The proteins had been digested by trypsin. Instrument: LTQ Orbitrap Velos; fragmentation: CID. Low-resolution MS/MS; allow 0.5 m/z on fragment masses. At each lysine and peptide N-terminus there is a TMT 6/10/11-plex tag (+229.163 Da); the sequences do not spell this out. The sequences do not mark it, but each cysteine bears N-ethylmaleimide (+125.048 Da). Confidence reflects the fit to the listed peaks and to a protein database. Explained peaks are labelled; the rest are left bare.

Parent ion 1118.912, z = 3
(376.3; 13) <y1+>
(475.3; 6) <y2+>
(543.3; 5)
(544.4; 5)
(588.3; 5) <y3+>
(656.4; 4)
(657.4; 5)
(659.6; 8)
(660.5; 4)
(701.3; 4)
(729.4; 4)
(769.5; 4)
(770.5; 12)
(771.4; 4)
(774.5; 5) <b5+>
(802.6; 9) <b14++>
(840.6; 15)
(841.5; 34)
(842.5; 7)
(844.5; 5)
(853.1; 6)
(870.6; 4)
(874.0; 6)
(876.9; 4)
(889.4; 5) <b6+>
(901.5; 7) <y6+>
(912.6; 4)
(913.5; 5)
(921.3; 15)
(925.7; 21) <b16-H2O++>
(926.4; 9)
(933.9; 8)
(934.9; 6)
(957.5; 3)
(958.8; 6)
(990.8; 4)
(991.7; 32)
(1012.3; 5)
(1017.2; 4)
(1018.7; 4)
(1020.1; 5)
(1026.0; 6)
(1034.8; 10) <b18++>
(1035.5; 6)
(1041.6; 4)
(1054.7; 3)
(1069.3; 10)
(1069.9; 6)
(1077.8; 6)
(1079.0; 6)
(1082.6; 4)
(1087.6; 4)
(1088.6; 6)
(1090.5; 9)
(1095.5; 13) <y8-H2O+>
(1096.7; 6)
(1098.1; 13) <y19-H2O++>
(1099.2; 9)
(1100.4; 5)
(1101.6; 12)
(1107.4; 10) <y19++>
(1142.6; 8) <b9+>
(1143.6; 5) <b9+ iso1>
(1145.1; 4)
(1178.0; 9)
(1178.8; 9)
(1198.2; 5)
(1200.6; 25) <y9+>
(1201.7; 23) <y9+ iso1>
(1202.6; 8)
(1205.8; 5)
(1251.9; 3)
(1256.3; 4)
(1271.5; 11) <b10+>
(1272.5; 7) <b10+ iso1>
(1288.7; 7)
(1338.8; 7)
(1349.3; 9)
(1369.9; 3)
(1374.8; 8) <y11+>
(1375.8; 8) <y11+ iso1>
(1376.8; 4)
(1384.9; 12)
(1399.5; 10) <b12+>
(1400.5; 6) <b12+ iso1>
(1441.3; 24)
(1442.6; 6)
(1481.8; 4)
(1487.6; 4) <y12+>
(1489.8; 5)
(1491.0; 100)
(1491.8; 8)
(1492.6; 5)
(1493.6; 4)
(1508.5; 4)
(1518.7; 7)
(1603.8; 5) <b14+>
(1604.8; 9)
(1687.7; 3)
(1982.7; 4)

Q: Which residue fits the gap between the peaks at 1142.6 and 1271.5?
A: Gap 128.9: glutamate (E), residue mass 129.0.

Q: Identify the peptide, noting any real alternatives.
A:
  TNDDVDGPVEGAGFTYISSSPDEIALVK (99%)